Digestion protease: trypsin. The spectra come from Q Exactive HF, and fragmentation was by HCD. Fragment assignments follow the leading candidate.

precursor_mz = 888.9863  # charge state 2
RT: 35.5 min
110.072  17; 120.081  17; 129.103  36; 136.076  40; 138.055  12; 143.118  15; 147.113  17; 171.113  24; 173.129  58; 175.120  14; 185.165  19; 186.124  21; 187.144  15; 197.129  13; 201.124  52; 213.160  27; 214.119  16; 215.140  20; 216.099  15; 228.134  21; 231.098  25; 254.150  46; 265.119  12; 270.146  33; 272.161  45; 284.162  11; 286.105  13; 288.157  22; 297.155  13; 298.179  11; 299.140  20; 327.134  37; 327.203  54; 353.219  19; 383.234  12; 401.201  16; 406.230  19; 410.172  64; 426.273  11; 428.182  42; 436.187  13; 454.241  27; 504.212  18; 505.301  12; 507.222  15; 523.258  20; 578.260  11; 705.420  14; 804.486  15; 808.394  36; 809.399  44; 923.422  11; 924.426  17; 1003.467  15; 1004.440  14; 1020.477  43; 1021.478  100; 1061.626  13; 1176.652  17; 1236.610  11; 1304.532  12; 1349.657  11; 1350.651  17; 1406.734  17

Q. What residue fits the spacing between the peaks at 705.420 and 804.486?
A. The gap amounts to 99.066; the matching residue is valine (V) at residue mass 99.068.

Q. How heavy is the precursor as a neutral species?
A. Neutral mass = 2 × (m/z − 1.00728) = 1775.958 Da.

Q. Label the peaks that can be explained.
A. y1-H2O at 129.103, a2 at 143.118, y1 at 147.113, b2 at 171.113, y2-NH3 at 201.124, b3-H2O at 254.150, internal-VST-H2O at 270.146, b3 at 272.161, internal-VST at 288.157, b4-H2O at 353.219, y4 at 406.230, y5 at 505.301, y7 at 705.420, y8 at 804.486, y11 at 1061.626, y12 at 1176.652, y14 at 1406.734

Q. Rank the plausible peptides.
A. {"AVTVTEDGTVVTVVSTAK": 0.99}

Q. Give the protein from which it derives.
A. Large ribosomal subunit protein eL22A (RPL22A, P05749), residues 53 to 70.

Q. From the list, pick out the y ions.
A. y1, y4, y5, y7, y8, y11, y12 and y14.

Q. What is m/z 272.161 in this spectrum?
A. The peak at m/z 272.161 is assigned to b3, which represents the first 3 residues (AVT), charge 1+.

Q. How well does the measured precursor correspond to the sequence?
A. theoretical_mz=888.9831; error=+3.6 ppm.